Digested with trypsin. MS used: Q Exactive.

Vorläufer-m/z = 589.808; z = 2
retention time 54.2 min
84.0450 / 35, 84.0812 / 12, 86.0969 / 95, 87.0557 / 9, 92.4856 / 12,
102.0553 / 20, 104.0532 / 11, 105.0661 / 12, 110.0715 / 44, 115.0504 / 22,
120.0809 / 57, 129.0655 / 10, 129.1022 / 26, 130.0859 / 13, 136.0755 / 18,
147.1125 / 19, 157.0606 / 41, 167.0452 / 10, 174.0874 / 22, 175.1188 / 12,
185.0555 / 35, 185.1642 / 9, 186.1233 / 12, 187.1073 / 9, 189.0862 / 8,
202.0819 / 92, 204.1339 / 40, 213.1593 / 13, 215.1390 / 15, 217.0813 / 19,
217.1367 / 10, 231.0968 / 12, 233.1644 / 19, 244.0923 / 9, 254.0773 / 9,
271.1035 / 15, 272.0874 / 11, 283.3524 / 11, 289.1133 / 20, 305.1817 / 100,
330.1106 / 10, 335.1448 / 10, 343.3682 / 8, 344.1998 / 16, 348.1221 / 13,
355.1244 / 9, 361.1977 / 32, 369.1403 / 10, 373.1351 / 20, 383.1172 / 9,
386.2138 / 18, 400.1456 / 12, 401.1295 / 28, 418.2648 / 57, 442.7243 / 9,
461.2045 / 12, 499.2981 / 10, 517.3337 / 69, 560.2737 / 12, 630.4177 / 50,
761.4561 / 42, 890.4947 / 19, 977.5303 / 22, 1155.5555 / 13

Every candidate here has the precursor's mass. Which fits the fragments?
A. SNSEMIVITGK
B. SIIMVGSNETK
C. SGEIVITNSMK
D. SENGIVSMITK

A, i.e. SNSEMIVITGK. Per candidate, the matched b and y ions number 11 for A, 1 for B, 1 for C and 2 for D.

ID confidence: 99%
Peak labels: 147.1125 y1, 204.1339 y2, 305.1817 y3, 418.2648 y4, 517.3337 y5, 630.4177 y6, 761.4561 y7, 890.4947 y8, 977.5303 y9, 202.0819 b2, 289.1133 b3, 129.1022 y1-18, 130.0859 y1-17, 186.1233 y2-18, 187.1073 y2-17, 185.0555 b2-17, 271.1035 b3-18, 272.0874 b3-17, 400.1456 b4-18, 401.1295 b4-17, 174.0874 a2, 185.1642 internal-IV-28, 189.0862 internal-SE-28, 213.1593 internal-IV, 215.1390 internal-IT, 217.0813 internal-SE, 330.1106 internal-SEM-18, 344.1998 internal-MIV, 348.1221 internal-SEM, 461.2045 internal-SEMI, 84.0450 Imm-E-18, 84.0812 Imm-K-17, 86.0969 Imm-L/I, 87.0557 Imm-N, 102.0553 Imm-E, 104.0532 Imm-M